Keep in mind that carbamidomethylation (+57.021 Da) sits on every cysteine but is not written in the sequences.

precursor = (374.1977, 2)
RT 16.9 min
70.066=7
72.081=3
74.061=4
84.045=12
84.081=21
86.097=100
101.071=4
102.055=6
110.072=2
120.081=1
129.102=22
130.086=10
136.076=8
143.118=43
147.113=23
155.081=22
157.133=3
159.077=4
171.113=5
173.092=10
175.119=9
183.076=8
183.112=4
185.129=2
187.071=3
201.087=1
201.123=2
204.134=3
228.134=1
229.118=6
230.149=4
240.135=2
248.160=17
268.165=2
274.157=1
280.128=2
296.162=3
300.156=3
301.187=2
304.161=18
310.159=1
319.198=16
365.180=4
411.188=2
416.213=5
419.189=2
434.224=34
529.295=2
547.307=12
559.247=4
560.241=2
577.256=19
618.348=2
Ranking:
* EALDATK (prob. 99%)
PTMs: none | Formula: C31H54N8O13 | Theoretical neutral mass: 746.3810 Da | Error: -0.2 ppm | Cleavages seen: 6 of 6 | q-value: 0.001 | Protein: ATP synthase subunit b (MEDL_26226, A0A8S3S1F7) | Residues: 192-198
Assignments: y1 (147.113), y2 (248.160), y3 (319.198), y4 (434.224), y5 (547.307), y5++ (274.157), y6 (618.348), b2 (201.087), y1-H2O (129.102), y1-NH3 (130.086), y2-H2O (230.149), y3-H2O (301.187), y4-H2O (416.213), y5-H2O (529.295), b2-H2O (183.076), b3-H2O (296.162), b4-H2O (411.188), a1 (102.055), a2 (173.092), internal AL-CO (157.133), internal DA-CO (159.077), internal AL (185.129), internal DA (187.071), internal LD-CO (201.123), internal LD (229.118), internal ALD (300.156), immonium T (74.061), immonium E-H2O (84.045), immonium K-NH3 (84.081), immonium L/I (86.097)

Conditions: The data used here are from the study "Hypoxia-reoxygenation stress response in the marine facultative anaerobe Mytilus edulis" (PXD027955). The sample under study is from Mytilus edulis. Recorded for this sample: material: digestive gland mitochondria; extract: phosphoprotein enrichment; treatment: hypoxia-reoxygenation (10 min anoxia, 15 min reoxygenation). Digestion of the proteins employed trypsin. Instrument for these spectra: Q Exactive.